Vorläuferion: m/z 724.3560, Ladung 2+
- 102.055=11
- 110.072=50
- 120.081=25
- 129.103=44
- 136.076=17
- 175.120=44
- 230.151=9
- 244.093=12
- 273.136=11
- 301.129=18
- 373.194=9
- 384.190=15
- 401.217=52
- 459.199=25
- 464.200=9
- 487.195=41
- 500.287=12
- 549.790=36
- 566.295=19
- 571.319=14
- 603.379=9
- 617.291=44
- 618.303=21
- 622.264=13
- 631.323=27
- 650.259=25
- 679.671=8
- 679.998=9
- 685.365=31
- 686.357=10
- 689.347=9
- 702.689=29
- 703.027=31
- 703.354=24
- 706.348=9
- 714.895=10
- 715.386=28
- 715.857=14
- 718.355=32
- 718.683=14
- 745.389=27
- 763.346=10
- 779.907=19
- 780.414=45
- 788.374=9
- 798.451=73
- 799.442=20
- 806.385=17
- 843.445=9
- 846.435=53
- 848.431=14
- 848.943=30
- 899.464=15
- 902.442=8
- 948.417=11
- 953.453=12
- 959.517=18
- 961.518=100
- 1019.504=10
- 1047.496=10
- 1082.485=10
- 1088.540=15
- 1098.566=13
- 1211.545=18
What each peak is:
175.120 y1 +R
401.217 y3 +PE
500.287 y4 +V
571.319 y5 +A
685.365 y6 +N
798.451 y7 +L
961.518 y8 +Y
1098.566 y9 +H
549.790 y9^2
631.323 y10^2 +Y
487.195 b4
650.259 b5 +Y
763.346 b6 +L
948.417 b8 +NA
1047.496 b9 +V
384.190 y3-NH3
459.199 a4
622.264 a5
1019.504 a9
273.136 internal YH-CO
301.129 internal YH
102.055 imm E
110.072 imm H
136.076 imm Y
Shortlist:
* ADYHYLNAVPER (99%)
Mods: none; Chemical formula: C65H94N18O20; Share of listed intensity explained: 47%; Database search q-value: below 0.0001; From protein: Proline--tRNA ligase (proS, A0A8S0WQD2); Species: Acididesulfobacillus acetoxydans; Precursor neutral mass: 1446.697 Da
Probably mixed in: RQM[Oxidation]SVSTFEEITKSEPER, charge 3, m/z 724.02; its peaks: y5 617.291, b5 618.303, y6 745.389, b7 806.385, y7 846.435, b8 953.453, y8 959.517, b10 1211.545

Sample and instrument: The sample was sourced from Acididesulfobacillus acetoxydans. Recorded for this sample: strain: DSM 29876; material: cells; medium: anoxic basal medium with glycerol and yeast extract; time: mid-exponential phase; treatment: sulfate as electron acceptor (20 mM sulfate). Protease for the digest: trypsin. Data were collected with HCD fragmentation on Orbitrap Exploris 480.